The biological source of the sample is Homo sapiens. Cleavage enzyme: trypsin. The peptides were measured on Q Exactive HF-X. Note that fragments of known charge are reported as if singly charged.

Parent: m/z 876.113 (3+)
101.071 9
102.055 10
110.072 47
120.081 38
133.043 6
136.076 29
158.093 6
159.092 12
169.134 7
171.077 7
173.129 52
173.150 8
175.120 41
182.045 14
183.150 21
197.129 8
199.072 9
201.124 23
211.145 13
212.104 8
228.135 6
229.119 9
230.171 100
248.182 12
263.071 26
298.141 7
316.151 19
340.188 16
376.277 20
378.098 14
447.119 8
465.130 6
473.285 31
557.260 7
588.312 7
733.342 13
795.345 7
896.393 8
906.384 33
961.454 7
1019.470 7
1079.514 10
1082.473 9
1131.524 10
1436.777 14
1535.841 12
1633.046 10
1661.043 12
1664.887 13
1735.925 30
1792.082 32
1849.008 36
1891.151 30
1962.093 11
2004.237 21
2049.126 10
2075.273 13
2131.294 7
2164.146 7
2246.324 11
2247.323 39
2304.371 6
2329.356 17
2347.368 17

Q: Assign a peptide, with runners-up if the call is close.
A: SLDM[Oxidation]DSIIAEVK[TMT6plex]AQYEDIANR 99%

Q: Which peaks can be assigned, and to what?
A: y_1 (175.120), y_4 (473.285), y_5 (588.312), y_9 (1079.514), y_10 (1436.777), y_11 (1535.841), y_12 (1664.887), y_13 (1735.925), y_14 (1849.008), y_15 (1962.093), y_16 (2049.126), y_17 (2164.146), b_2 (201.124), b_3 (316.151), y_1-NH3 (158.093), b_3-H2O (298.141), a_2 (173.129), int DM[Oxidation]D (378.098), int DM[Oxidation]DS (465.130), Q immonium (101.071), E immonium (102.055), Y immonium (136.076), tag ion (230.171)

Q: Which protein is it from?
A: Keratin, type II cytoskeletal 8 (KRT8, P05787), residues 253 to 273.